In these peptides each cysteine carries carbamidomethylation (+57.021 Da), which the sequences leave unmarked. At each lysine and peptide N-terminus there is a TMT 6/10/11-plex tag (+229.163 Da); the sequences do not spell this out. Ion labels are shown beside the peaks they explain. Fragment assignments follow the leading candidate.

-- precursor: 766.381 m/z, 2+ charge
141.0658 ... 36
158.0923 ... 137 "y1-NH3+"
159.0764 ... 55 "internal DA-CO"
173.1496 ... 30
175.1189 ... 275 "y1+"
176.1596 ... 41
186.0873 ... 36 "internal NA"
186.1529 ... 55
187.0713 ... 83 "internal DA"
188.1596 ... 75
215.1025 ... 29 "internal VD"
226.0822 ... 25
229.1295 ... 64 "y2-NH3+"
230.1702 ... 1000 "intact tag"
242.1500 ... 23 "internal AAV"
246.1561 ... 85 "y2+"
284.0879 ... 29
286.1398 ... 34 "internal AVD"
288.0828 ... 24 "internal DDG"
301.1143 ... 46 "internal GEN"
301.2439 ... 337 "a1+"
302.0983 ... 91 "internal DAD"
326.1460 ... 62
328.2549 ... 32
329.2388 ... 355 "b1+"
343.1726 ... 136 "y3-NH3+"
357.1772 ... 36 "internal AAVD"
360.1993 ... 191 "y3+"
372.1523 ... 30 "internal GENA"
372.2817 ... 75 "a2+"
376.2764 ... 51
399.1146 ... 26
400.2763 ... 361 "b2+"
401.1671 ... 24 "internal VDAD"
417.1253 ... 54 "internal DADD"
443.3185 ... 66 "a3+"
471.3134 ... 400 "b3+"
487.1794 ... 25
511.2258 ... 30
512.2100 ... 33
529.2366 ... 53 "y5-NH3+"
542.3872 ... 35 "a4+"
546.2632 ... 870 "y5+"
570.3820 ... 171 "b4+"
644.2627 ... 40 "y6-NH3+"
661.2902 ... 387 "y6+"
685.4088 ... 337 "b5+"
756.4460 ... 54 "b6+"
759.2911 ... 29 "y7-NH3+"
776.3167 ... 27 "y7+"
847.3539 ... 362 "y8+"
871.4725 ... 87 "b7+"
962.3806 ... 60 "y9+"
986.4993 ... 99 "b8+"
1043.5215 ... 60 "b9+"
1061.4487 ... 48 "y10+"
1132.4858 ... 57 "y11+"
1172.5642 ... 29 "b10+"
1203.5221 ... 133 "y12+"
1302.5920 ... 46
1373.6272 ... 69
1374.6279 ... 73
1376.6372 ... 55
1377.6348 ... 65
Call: VAAVDADDGENAR (confidence 99%)
Mods: only the fixed ones; Molecular formula: C59[13C]4H103N18[15N]O25; Calculated mass: 1530.7477 Da; Intensity explained: 89%; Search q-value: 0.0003; Order not shown by the fragments: none

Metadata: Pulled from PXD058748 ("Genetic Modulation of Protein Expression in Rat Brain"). The origin of the sample is Rattus norvegicus. Conditions of this sample: material: whole brain. Proteolysis: trypsin. The peptide ions were fragmented by HCD; the mass spectrometer was Orbitrap Fusion.